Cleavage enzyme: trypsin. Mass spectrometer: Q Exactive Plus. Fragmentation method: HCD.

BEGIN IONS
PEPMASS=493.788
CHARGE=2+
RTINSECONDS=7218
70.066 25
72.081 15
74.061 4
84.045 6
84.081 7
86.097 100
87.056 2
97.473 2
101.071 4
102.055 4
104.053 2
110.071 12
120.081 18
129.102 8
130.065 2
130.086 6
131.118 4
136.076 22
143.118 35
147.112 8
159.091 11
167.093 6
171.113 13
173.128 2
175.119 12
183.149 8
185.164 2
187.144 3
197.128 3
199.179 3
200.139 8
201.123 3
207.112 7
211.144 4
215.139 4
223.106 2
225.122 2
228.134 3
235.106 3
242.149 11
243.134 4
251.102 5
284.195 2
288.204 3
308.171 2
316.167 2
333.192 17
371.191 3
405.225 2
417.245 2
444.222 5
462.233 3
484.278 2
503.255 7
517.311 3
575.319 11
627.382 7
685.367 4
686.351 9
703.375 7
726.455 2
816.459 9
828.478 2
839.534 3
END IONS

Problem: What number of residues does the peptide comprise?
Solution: Its length is 8 residues.

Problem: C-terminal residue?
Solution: Lysine (K).

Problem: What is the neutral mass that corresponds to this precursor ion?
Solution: First m/z − 1.00728, then × 2: 985.561 Da.

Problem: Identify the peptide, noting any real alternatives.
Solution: GLLQLQ(deam)WK (prob. 99%)

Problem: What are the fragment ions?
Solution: 86.097 = L/I immonium, 143.118 = a2, 333.192 = y2, 171.113 = b2, 159.091 = W immonium, 575.319 = y4, 242.149 = int(LQ), 816.459 = y6, 686.351 = y5-NH3, 129.102 = y1-H2O, 147.112 = y1, 84.081 = K-NH3 immonium, 703.375 = y5, 130.086 = y1-NH3, 84.045 = Q-NH3 immonium, 444.222 = y3-H2O, 215.139 = int(LQ(deam)-CO), 101.071 = Q immonium, 243.134 = int(LQ(deam)), 371.191 = int(QLQ(deam)), 462.233 = y3, 284.195 = b3, 316.167 = y2-NH3, 484.278 = int(LQLQ(deam))

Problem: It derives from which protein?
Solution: Mitochondrial import receptor subunit TOM70 (Tomm70, Q9CZW5), residues 520 to 527; it is shared, with other genes numbering 1.

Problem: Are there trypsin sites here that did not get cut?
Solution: No missed sites.

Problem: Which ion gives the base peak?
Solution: The signal at m/z 86.097 corresponds to L/I immonium, namely the immonium ion of leucine or isoleucine.

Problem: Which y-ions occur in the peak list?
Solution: y1, y2, y3, y4, y5 and y6.